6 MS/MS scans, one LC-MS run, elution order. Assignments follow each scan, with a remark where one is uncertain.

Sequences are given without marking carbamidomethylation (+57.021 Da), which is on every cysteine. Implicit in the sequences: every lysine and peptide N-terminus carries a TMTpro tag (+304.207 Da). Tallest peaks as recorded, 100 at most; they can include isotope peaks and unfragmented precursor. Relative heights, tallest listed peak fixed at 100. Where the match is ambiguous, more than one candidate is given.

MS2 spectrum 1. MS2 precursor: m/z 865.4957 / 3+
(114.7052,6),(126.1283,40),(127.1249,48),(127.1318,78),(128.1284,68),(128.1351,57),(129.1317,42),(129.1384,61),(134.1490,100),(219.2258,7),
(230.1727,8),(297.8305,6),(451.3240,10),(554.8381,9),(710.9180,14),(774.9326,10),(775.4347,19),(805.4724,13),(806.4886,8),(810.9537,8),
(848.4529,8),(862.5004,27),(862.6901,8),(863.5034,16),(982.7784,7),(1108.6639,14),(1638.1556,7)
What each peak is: [(126.1283, "reporter"), (127.1249, "reporter"), (127.1318, "reporter"), (128.1284, "reporter"), (128.1351, "reporter"), (129.1317, "reporter"), (129.1384, "reporter"), (134.1490, "reporter"), (451.3240, "y1"), (554.8381, "b5(2+)"), (710.9180, "b8(2+)"), (774.9326, "b9(2+)"), (775.4347, "b9(2+) 13C"), (805.4724, "y4"), (862.5004, "y5"), (863.5034, "y5 13C"), (1108.6639, "b5")]
Top hit: NKGAEPSQQALGPEQK
Chance of being right: 90%

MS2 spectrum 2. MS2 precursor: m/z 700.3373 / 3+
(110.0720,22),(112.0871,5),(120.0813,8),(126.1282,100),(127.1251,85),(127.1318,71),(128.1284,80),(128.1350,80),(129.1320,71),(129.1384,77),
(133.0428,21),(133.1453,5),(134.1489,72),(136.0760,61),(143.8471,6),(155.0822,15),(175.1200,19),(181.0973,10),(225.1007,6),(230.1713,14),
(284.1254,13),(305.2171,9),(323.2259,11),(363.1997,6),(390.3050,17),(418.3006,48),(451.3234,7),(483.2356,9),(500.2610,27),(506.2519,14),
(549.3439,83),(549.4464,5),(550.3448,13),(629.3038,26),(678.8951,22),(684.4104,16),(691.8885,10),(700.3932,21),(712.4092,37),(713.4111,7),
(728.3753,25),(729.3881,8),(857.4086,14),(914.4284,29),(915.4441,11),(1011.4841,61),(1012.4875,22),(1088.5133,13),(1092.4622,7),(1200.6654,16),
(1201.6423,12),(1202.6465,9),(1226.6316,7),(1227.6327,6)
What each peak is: [(110.0720, "Imm-H"), (112.0871, "Imm-R-17"), (126.1282, "reporter"), (127.1251, "reporter"), (127.1318, "reporter"), (128.1284, "reporter"), (128.1350, "reporter"), (129.1320, "reporter"), (129.1384, "reporter"), (133.0428, "Imm-C(cam)"), (133.1453, "reporter"), (134.1489, "reporter"), (136.0760, "Imm-Y"), (155.0822, "int. PG"), (175.1200, "y1"), (225.1007, "int. HS"), (284.1254, "int. PGE"), (305.2171, "tag ion"), (363.1997, "y3"), (390.3050, "a1"), (418.3006, "b1"), (483.2356, "y4-17"), (500.2610, "y4"), (506.2519, "y9(2+)"), (549.3439, "b2"), (550.3448, "b2 13C"), (629.3038, "y5"), (684.4104, "a3"), (712.4092, "b3"), (713.4111, "b3 13C"), (728.3753, "y6"), (857.4086, "y7"), (914.4284, "y8"), (1011.4841, "y9"), (1012.4875, "y9 13C"), (1088.5133, "b6")]
Top hit: IMYCTDPGEVEHSTR
Chance of being right: 99%

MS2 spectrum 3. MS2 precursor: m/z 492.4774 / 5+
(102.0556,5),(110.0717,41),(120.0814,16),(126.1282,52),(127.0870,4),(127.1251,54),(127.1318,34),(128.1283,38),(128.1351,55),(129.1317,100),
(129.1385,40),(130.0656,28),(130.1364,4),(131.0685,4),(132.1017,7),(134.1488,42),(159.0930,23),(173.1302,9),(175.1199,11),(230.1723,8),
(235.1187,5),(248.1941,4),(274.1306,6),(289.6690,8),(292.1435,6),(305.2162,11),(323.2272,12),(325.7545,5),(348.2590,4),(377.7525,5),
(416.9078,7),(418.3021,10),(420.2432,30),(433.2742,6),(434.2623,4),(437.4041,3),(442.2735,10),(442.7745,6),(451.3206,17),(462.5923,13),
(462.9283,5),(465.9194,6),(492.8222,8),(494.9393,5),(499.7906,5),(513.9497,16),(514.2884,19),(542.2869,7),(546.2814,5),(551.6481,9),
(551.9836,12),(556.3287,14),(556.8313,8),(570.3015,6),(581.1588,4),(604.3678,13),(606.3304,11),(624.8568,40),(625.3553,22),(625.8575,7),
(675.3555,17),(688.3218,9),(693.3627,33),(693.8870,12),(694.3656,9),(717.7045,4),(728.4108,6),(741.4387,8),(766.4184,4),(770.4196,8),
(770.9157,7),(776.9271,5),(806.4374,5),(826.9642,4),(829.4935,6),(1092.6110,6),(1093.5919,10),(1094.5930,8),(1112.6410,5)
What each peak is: [(102.0556, "Imm-E"), (110.0717, "Imm-H"), (120.0814, "Imm-F"), (126.1282, "reporter"), (127.1251, "reporter"), (127.1318, "reporter"), (128.1283, "reporter"), (128.1351, "reporter"), (129.1317, "reporter"), (129.1385, "reporter"), (130.1364, "reporter"), (134.1488, "reporter"), (159.0930, "Imm-W"), (175.1199, "y1"), (235.1187, "int. PH"), (292.1435, "int. GPH"), (305.2162, "tag ion"), (377.7525, "y3(2+)"), (416.9078, "y7(3+)"), (420.2432, "b1"), (433.2742, "y4-18(2+)"), (442.2735, "y4(2+)"), (442.7745, "y4(2+) 13C"), (462.5923, "y8(3+)"), (462.9283, "y8(3+) 13C"), (494.9393, "y9(3+)"), (499.7906, "y5(2+)"), (513.9497, "y10(3+)"), (514.2884, "y10(3+) 13C"), (551.6481, "y11(3+)"), (551.9836, "y11(3+) 13C"), (556.3287, "y6(2+)"), (556.8313, "y6(2+) 13C"), (606.3304, "b2"), (624.8568, "y7(2+)"), (625.3553, "y7(2+) 13C"), (625.8575, "y7(2+) 13C2"), (675.3555, "b3-18"), (693.3627, "b3"), (694.3656, "b3 13C"), (770.4196, "y10(2+)"), (770.9157, "y10(2+) 13C"), (806.4374, "b4"), (826.9642, "y11(2+)")]
Top hit: DWSILGPHHLDEFKR
Chance of being right: 99%

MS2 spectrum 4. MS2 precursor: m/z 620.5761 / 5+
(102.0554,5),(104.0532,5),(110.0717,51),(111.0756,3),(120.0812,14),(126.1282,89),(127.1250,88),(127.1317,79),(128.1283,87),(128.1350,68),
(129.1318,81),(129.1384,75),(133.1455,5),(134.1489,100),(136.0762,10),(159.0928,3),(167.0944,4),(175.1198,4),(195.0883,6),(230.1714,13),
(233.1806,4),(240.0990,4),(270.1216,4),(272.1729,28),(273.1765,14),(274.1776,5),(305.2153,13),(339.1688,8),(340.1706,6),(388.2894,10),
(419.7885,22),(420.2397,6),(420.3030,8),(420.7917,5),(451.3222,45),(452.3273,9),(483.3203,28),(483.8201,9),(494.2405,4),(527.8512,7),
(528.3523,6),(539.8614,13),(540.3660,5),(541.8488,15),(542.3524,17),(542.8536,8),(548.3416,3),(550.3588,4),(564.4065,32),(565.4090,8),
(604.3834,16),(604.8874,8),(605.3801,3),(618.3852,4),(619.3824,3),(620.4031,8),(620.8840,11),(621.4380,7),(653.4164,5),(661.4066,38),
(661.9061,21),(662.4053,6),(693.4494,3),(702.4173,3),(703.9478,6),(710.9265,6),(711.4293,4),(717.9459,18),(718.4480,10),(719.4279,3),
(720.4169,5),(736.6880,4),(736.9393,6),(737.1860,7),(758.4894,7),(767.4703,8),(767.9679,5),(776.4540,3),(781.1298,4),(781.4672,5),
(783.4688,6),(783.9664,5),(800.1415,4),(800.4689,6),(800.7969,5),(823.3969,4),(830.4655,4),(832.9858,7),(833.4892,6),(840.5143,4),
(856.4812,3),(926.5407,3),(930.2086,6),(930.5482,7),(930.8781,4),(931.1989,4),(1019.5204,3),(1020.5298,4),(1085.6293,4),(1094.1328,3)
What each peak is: [(102.0554, "Imm-E"), (104.0532, "Imm-M"), (110.0717, "Imm-H"), (111.0756, "Imm-H 13C"), (126.1282, "reporter"), (127.1250, "reporter"), (127.1317, "reporter"), (128.1283, "reporter"), (128.1350, "reporter"), (129.1318, "reporter"), (129.1384, "reporter"), (133.1455, "reporter"), (134.1489, "reporter"), (167.0944, "int. GH-28"), (195.0883, "int. GH"), (305.2153, "tag ion"), (420.2397, "b1"), (451.3222, "y1"), (452.3273, "y1 13C"), (483.3203, "b3(2+)"), (483.8201, "b3(2+) 13C"), (539.8614, "b4(2+)"), (540.3660, "b4(2+) 13C"), (548.3416, "int. DK"), (564.4065, "y2"), (565.4090, "y2 13C"), (604.3834, "b5(2+)"), (604.8874, "b5(2+) 13C"), (653.4164, "y6(2+)"), (661.4066, "b6(2+)"), (661.9061, "b6(2+) 13C"), (662.4053, "b6(2+) 13C2"), (702.4173, "y7-17(2+)"), (710.9265, "y7(2+)"), (711.4293, "y7(2+) 13C"), (717.9459, "b7(2+)"), (718.4480, "b7(2+) 13C"), (758.4894, "y4"), (767.4703, "y8(2+)"), (767.9679, "y8(2+) 13C"), (776.4540, "int. LDKD"), (781.1298, "b12(3+)"), (781.4672, "b12(3+) 13C"), (783.4688, "b8(2+)"), (783.9664, "b8(2+) 13C"), (800.1415, "b13(3+)"), (800.4689, "b13(3+) 13C"), (800.7969, "b13(3+) 13C2"), (832.9858, "y9(2+)"), (833.4892, "y9(2+) 13C"), (856.4812, "y5-17")]
Top hit: DIKLENLMLDKDGHIK
Chance of being right: 50%
Competing matches: DLKLENLMLDKDGHIK (50%)

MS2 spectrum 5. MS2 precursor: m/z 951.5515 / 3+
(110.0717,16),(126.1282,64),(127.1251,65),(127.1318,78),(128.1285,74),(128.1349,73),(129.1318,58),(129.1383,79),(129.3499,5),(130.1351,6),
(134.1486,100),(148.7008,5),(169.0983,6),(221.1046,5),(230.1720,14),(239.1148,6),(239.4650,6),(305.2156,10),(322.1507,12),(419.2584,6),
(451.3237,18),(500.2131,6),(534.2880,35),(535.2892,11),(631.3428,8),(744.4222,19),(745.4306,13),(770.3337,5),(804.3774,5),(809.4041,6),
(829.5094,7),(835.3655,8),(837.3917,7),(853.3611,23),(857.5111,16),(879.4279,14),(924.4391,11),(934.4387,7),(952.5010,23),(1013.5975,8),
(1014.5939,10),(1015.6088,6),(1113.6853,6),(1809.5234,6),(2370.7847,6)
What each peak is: [(126.1282, "reporter"), (127.1251, "reporter"), (127.1318, "reporter"), (128.1285, "reporter"), (128.1349, "reporter"), (129.1318, "reporter"), (129.1383, "reporter"), (130.1351, "reporter"), (134.1486, "reporter"), (305.2156, "tag ion"), (419.2584, "b1"), (451.3237, "y1"), (534.2880, "b2"), (535.2892, "b2 13C"), (631.3428, "b3"), (744.4222, "b4"), (745.4306, "b4 13C"), (857.5111, "b5"), (1013.5975, "b7")]
Top hit: NDPLLVGVPASENPFKDK
Chance of being right: 90%

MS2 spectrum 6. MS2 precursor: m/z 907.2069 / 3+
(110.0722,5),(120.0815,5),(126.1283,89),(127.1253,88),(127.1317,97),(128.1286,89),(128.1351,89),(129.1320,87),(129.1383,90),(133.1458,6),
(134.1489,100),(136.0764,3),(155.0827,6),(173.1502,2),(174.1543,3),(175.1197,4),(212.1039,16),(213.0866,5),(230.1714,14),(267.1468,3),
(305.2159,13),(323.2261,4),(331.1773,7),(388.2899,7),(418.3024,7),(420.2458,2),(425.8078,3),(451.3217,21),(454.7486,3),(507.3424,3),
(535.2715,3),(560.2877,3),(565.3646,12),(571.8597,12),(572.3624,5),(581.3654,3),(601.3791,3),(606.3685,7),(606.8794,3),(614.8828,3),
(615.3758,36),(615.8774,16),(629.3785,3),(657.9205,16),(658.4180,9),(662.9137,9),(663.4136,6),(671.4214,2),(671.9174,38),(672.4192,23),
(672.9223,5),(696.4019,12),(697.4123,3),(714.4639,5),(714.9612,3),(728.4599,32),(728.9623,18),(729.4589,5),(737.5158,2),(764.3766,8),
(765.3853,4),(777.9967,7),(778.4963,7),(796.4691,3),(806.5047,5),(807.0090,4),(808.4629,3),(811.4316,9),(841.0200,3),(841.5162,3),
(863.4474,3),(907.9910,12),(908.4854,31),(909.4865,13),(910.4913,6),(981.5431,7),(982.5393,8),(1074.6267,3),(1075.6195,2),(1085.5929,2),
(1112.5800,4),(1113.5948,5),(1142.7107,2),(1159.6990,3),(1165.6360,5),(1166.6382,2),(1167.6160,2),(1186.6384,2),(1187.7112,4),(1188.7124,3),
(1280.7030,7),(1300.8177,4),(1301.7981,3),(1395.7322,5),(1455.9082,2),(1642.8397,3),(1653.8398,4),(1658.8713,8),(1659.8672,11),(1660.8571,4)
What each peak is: [(126.1283, "reporter"), (127.1253, "reporter"), (127.1317, "reporter"), (128.1286, "reporter"), (128.1351, "reporter"), (129.1320, "reporter"), (129.1383, "reporter"), (133.1458, "reporter"), (134.1489, "reporter"), (136.0764, "Imm-Y"), (213.0866, "int. PD"), (305.2159, "tag ion"), (425.8078, "b2(2+)"), (451.3217, "y1"), (454.7486, "y5(2+)"), (507.3424, "b3(2+)"), (565.3646, "y2"), (571.8597, "b4(2+)"), (572.3624, "b4(2+) 13C"), (606.3685, "b5-18(2+)"), (615.3758, "b5(2+)"), (615.8774, "b5(2+) 13C"), (662.9137, "b6-18(2+)"), (663.4136, "b6-18(2+) 13C"), (671.9174, "b6(2+)"), (672.4192, "b6(2+) 13C"), (672.9223, "b6(2+) 13C2"), (696.4019, "y3"), (728.4599, "b7(2+)"), (728.9623, "b7(2+) 13C"), (729.4589, "b7(2+) 13C2"), (737.5158, "b1"), (777.9967, "b8(2+)"), (778.4963, "b8(2+) 13C"), (806.5047, "b9(2+)"), (807.0090, "b9(2+) 13C"), (811.4316, "y4"), (841.0200, "b10-18(2+)"), (841.5162, "b10-18(2+) 13C"), (1142.7107, "b4"), (1165.6360, "y8"), (1166.6382, "y8 13C"), (1455.9082, "b7")]
Top hit: KLYESLLVGSLPDMNK
Chance of being right: 99%

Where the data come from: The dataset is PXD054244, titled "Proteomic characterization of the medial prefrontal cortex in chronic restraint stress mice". Organism of origin: Mus musculus. Experimental condition: material: medial prefrontal cortex. Cleavage enzyme: trypsin. Acquired on Orbitrap Fusion Lumos.